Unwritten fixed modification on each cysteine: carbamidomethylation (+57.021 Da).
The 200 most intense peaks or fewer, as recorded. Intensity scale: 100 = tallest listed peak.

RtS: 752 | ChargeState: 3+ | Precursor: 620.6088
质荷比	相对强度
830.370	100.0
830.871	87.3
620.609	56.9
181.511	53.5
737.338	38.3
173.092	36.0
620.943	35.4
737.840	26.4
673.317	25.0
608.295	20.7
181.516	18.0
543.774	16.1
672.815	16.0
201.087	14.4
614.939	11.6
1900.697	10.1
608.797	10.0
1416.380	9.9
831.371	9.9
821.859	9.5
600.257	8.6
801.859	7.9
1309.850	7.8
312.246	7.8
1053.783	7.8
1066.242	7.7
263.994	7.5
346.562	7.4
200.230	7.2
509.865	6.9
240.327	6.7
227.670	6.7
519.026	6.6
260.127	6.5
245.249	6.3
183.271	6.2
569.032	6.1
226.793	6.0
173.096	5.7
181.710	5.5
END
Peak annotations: 543.77 -> y9²⁺, 608.30 -> y10²⁺, 672.82 -> y11²⁺, 737.34 -> y12²⁺, 801.86 -> y13²⁺, 830.37 -> y14²⁺, 201.09 -> b2, 821.86 -> y14-NH3²⁺, 173.09 -> a2, 614.94 -> p-NH3³⁺, 620.61 -> p³⁺, 608.80 -> y10²⁺ M+1, 620.94 -> p³⁺ M+1, 673.32 -> y11²⁺ M+1, 737.84 -> y12²⁺ M+1, 830.87 -> y14²⁺ M+1, 831.37 -> y14²⁺ M+2
Peptide: AEGEEEEGQQRQQEGR
Certainty: strong
Bonds covered: 6 of 15 | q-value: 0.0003 | Protein's organism: Chlamydomonas reinhardtii

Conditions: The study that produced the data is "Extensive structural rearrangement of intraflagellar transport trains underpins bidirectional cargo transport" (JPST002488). The sample analysed here came from Chlamydomonas reinhardtii. Sample conditions: strain: CC-4422 (dhc1b-3, mt+); genotype: dhc1b-3 temperature-sensitive dynein-2 heavy chain mutant; material: cilia; treatment: 34 °C for 10 hours, in situ DSSO cross-linking; medium: Tris-acetate-phosphate (TAP); extract: DSSO cross-linked peptides, size exclusion chromatography fraction; fraction: SEC B12. Proteolysis: trypsin. The experiment used Orbitrap Eclipse as its mass spectrometer.